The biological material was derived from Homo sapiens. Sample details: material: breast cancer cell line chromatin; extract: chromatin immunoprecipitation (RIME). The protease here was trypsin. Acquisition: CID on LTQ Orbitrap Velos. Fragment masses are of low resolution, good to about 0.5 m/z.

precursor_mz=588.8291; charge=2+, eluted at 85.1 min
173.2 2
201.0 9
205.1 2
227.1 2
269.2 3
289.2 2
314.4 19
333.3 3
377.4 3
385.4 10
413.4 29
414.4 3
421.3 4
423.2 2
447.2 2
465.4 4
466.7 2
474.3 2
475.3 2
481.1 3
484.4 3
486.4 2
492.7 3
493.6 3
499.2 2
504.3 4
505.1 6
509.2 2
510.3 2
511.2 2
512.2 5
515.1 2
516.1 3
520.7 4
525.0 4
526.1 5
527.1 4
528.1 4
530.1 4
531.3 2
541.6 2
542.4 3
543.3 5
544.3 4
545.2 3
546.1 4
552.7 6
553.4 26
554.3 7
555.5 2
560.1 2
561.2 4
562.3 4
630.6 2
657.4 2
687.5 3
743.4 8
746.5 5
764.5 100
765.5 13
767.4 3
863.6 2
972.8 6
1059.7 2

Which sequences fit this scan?
SLLVPSDFLSV (prob. 0.99)

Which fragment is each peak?
a2 = 173.2, b3 = 314.4, a4 = 385.4, b4 = 413.4, b4 iso1 = 414.4, y4 = 465.4, y7-H2O = 746.5, y7 = 764.5, y7 iso1 = 765.5, y8 = 863.6, b9 = 972.8, b10 = 1059.7

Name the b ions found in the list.
b3, b4, b9 and b10.

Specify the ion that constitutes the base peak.
m/z 764.5, ion y7, the last 7 residues (PSDFLSV), charge 1+.

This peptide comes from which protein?
Cell cycle and apoptosis regulator protein 2 (CCAR2, Q8N163), residues 249 to 259.